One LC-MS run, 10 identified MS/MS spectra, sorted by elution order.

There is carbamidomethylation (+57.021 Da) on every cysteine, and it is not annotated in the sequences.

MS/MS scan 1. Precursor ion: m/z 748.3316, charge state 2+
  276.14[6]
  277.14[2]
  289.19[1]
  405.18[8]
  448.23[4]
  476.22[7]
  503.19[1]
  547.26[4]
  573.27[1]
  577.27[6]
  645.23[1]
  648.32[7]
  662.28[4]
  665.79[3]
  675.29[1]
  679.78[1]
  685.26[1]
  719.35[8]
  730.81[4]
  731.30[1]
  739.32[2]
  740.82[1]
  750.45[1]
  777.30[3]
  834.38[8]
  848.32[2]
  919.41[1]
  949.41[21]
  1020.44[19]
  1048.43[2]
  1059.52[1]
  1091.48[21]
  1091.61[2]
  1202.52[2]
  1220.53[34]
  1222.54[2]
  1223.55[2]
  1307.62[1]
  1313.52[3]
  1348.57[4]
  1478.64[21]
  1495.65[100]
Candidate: FQEAADDAAECIR
ID confidence: very strong
Fragment ions: y3 at 448.23, y4 at 577.27, y5 at 648.32, y6 at 719.35, y7 at 834.38, y8 at 949.41, y9 at 1020.44, y10 at 1091.48, y11 at 1220.53, y12 at 1348.57, b3 at 405.18, b4 at 476.22, b5 at 547.26, b6 at 662.28, b7 at 777.30, b10 at 1048.43, y11-H2O at 1202.52, y12-H2O^2 at 665.79, p-H2O^2 at 739.32, p at 1495.65

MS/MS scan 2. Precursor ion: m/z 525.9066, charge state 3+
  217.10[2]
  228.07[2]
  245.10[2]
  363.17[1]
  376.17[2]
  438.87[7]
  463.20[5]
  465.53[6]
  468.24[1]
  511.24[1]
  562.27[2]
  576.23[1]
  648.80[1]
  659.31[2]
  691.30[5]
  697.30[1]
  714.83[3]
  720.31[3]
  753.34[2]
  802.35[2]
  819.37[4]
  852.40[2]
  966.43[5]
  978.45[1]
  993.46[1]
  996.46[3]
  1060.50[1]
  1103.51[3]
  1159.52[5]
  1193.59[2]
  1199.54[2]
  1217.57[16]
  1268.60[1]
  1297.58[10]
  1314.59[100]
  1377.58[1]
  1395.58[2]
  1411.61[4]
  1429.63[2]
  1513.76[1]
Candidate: FNPGGHFQEVSGYH
ID confidence: very strong
Fragment ions: y3 at 376.17, y4 at 463.20, y5 at 562.27, y6 at 691.30, y7 at 819.37, y8 at 966.43, y9 at 1103.51, y12 at 1314.59, y12^3 at 438.87, y13^2 at 714.83, y7-NH3 at 802.35, y11-H2O at 1199.54, y12-NH3 at 1297.58, y12-H2O^2 at 648.80, y13-NH3 at 1411.61, b2-NH3 at 245.10, b9-H2O at 996.46

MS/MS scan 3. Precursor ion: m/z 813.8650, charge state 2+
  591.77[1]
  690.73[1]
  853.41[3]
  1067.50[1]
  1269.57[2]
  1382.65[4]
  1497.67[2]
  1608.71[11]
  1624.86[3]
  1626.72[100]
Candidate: EDISDDVSDFNDKK
ID confidence: strong
Fragment ions: y7 at 853.41, y9 at 1067.50, y10^2 at 591.77, y11 at 1269.57, y12 at 1382.65, y13 at 1497.67, p at 1626.72

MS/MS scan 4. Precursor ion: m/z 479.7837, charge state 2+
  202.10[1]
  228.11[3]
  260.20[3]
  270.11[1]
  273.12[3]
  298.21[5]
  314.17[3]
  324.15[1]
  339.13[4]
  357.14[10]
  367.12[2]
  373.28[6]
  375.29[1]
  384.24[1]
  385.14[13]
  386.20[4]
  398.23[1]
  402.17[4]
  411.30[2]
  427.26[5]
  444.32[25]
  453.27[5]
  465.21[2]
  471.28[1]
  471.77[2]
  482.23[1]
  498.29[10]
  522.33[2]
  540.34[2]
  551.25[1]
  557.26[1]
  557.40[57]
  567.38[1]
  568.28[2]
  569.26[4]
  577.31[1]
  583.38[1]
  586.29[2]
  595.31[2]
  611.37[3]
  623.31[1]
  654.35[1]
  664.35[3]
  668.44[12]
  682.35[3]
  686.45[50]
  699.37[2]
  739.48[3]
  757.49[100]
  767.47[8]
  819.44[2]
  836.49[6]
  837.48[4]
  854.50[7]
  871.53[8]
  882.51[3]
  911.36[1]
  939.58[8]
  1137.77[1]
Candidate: SNAEIALLK
ID confidence: very strong
Fragment ions: y2 at 260.20, y3 at 373.28, y4 at 444.32, y5 at 557.40, y6 at 686.45, y7 at 757.49, y8 at 871.53, b3 at 273.12, b4 at 402.17, b6 at 586.29, b7 at 699.37, y6-H2O at 668.44, y7-H2O at 739.48, y8-NH3 at 854.50, y8-H2O^2 at 427.26, b6-H2O at 568.28, b6-NH3 at 569.26, b7-NH3 at 682.35, int(IAL) at 298.21, int(AEI) at 314.17, int(IALL) at 411.30

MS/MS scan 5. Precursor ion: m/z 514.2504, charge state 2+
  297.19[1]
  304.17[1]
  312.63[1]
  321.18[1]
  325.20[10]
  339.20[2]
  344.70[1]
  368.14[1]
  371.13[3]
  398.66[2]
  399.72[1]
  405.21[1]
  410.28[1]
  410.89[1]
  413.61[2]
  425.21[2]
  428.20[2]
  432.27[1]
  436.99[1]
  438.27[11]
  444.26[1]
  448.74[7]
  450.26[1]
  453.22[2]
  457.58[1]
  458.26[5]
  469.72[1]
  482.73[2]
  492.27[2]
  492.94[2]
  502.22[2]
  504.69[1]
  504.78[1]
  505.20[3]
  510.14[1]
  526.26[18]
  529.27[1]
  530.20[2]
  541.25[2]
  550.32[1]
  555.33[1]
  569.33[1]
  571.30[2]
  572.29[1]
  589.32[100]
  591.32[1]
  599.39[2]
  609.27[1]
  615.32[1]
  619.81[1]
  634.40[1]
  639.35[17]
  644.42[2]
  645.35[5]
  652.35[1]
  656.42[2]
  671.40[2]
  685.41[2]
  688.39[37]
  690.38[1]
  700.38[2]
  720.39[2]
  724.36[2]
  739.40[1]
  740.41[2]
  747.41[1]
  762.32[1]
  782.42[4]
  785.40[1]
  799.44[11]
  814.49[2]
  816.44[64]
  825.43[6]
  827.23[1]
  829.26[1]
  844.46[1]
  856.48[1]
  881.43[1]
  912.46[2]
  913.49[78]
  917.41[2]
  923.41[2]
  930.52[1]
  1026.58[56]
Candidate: DSWITSYR
ID confidence: strong
Fragment ions: y3 at 425.21, y4 at 526.26, y5 at 639.35, y6 at 825.43, y7 at 912.46
Probable co-eluting peptide: LPQVPVSMR [z=2] - b3 at 339.20, b4 at 438.27, y5 at 589.32, y6 at 688.39, y7 at 816.44, y8 at 913.49

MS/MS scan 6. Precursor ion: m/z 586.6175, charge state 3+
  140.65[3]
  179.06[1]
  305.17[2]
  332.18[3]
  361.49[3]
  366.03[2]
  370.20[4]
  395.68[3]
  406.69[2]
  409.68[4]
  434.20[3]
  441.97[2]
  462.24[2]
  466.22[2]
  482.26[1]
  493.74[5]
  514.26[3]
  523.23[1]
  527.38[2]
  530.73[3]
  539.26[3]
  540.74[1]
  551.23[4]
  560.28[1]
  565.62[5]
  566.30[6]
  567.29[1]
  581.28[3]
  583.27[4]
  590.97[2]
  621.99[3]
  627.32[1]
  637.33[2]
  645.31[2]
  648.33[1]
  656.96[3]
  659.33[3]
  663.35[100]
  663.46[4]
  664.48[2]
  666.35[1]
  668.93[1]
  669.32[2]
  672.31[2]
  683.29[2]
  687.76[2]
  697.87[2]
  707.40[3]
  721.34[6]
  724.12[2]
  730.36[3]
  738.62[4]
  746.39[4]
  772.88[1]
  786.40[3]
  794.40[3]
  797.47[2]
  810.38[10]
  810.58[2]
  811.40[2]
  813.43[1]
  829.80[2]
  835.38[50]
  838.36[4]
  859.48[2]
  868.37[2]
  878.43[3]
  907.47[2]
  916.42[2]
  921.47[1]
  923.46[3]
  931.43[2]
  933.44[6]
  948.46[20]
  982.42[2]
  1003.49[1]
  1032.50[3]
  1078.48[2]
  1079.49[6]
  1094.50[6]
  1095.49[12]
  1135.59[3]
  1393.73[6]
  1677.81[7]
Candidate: YHSYLGNIM(ox)PVYER
ID confidence: strong
Fragment ions: y4 at 566.30, y5 at 663.35, y5^2 at 332.18, y6 at 810.38, y7 at 923.46, y7^2 at 462.24, b4 at 551.23, b6 at 721.34, b7 at 835.38, b8 at 948.46, b9 at 1095.49, y6-CH4SO at 746.39, y9-NH3^2 at 539.26, y12-CH4SO at 1393.73, b7-NH3^2 at 409.68, b8-NH3 at 931.43, b8-NH3^2 at 466.22, b9-NH3 at 1078.48, a4 at 523.23

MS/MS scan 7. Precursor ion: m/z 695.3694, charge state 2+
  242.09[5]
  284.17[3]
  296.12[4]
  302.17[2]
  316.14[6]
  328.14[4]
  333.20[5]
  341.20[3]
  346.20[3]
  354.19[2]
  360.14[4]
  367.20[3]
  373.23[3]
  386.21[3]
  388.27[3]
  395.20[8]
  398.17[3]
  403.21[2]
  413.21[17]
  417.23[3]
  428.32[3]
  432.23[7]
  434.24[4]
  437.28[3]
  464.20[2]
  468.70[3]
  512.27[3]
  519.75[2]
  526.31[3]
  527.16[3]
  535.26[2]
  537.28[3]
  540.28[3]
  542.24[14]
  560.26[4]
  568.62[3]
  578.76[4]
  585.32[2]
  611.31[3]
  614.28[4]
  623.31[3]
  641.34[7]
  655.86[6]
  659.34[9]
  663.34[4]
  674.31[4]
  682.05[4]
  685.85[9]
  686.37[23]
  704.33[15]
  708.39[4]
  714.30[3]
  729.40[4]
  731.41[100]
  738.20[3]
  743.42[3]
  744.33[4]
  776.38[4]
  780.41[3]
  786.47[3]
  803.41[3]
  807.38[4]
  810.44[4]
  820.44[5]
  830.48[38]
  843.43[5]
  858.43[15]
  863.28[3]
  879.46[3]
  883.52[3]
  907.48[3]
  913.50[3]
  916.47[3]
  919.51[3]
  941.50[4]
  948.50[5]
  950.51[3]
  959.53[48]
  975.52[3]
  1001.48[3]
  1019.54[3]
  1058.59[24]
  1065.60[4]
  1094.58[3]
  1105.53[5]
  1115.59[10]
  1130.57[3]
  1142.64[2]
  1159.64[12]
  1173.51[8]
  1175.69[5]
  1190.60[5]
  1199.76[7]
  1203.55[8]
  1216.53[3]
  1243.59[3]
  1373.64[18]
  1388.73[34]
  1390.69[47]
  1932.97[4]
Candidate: ETTVEVPTVTWK
ID confidence: very strong
Fragment ions: y2 at 333.20, y3 at 434.24, y6 at 731.41, y7 at 830.48, y8 at 959.53, y9 at 1058.59, y10 at 1159.64, b5 at 560.26, b6 at 659.34, y8-H2O at 941.50, b4-H2O at 413.21, b5-H2O at 542.24, p-H2O^2 at 686.37

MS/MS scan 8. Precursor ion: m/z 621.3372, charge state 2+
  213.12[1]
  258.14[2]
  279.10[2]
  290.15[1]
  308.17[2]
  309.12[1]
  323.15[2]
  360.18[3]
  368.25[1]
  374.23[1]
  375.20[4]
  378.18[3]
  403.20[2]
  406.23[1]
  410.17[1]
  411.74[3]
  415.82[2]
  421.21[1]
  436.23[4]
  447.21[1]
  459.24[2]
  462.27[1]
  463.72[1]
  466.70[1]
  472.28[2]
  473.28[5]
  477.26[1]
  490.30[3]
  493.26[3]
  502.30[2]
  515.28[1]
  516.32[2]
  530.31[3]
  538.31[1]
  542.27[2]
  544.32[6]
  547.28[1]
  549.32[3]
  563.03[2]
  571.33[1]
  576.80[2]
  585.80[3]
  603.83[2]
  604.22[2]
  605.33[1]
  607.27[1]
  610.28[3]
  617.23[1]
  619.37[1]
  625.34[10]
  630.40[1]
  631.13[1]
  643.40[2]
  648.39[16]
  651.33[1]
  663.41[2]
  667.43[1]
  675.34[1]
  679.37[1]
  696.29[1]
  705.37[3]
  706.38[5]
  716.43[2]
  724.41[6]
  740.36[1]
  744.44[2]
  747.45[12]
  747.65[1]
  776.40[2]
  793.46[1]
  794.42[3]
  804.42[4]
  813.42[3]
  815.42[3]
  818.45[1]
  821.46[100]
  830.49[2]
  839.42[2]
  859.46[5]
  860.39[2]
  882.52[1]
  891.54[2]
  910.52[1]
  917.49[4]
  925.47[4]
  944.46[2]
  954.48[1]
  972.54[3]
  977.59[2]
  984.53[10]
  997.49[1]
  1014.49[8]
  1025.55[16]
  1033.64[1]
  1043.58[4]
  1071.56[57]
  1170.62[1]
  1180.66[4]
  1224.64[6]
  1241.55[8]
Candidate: AVSYPVYLAMK
ID confidence: very strong
Fragment ions: y4 at 462.27, y5 at 625.34, y6 at 724.41, y7 at 821.46, y8 at 984.53, y9 at 1071.56, y10 at 1170.62, y10^2 at 585.80, b3 at 258.14, b4 at 421.21, y7-NH3 at 804.42, y10-H2O^2 at 576.80, b4-H2O at 403.20, int(PVYL) at 473.28, int(PVYLA) at 544.32

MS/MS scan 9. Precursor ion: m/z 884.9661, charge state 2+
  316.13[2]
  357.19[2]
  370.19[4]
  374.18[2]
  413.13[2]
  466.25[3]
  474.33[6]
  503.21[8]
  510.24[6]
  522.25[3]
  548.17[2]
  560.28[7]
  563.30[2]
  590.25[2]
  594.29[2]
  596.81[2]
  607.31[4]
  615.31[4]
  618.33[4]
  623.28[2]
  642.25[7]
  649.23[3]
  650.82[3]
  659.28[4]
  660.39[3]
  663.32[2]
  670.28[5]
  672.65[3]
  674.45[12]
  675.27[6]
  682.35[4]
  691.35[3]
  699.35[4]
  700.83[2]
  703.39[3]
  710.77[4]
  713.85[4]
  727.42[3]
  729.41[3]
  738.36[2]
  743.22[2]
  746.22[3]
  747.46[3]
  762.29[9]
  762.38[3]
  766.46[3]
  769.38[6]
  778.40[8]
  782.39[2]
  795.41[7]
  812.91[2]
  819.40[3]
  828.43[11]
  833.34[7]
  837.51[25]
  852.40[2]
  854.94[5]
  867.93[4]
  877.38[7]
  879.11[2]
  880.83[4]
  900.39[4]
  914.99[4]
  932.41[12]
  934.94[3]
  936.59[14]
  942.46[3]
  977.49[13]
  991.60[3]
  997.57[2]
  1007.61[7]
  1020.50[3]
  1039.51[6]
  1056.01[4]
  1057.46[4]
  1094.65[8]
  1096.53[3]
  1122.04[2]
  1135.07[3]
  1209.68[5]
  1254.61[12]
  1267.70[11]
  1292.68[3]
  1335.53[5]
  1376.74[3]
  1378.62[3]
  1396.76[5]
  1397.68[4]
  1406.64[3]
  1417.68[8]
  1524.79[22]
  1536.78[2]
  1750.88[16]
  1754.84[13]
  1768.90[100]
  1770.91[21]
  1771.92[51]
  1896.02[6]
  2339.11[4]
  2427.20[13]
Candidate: LMEEGDSAVYTVTLLK
ID confidence: very strong
Fragment ions: y4 at 474.33, y6 at 674.45, y7 at 837.51, y8 at 936.59, y9 at 1007.61, y10 at 1094.65, y11 at 1209.68, y14 at 1524.79, y15^2 at 828.43, b3 at 374.18, b4 at 503.21, b6 at 675.27, b7 at 762.29, b8 at 833.34, b9 at 932.41, y15-H2O^2 at 819.40, b13-H2O at 1378.62

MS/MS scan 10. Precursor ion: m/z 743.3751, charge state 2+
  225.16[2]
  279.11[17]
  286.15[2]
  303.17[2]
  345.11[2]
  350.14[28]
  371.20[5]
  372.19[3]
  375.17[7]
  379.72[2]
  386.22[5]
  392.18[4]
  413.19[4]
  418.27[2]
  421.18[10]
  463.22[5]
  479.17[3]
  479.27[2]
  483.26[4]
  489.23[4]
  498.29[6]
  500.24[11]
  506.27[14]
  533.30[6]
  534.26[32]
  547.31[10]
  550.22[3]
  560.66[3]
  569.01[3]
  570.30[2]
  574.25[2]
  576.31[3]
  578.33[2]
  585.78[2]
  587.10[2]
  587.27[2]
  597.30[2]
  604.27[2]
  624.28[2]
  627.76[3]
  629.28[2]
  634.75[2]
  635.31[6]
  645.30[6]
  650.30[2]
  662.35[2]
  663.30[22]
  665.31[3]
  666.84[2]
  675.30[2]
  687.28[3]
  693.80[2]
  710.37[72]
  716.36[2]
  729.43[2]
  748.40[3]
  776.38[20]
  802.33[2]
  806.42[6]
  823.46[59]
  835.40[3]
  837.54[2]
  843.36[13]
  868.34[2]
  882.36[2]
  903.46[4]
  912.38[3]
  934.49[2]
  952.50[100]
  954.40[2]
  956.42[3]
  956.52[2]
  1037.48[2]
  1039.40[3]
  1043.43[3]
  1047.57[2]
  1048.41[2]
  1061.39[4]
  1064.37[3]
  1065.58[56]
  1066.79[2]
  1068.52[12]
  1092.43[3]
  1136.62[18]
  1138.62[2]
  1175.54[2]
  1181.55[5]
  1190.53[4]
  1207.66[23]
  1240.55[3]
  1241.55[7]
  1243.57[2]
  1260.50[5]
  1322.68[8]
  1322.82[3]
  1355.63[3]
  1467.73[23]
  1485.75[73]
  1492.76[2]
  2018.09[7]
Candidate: YDAALEIYESIAK
ID confidence: very strong
Fragment ions: y4 at 418.27, y5 at 547.31, y6 at 710.37, y7 at 823.46, y8 at 952.50, y9 at 1065.58, y9^2 at 533.30, y10 at 1136.62, y11 at 1207.66, y12 at 1322.68, b3 at 350.14, b5 at 534.26, b6 at 663.30, b7 at 776.38, y8-H2O at 934.49, y9-H2O at 1047.57, b6-H2O at 645.30, a6 at 635.31, p at 1485.75

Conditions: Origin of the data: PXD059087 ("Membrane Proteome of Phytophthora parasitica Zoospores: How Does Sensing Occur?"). Sample origin: Phytophthora nicotianae. The peptides result from digestion with trypsin. Instrument of acquisition: timsTOF Pro.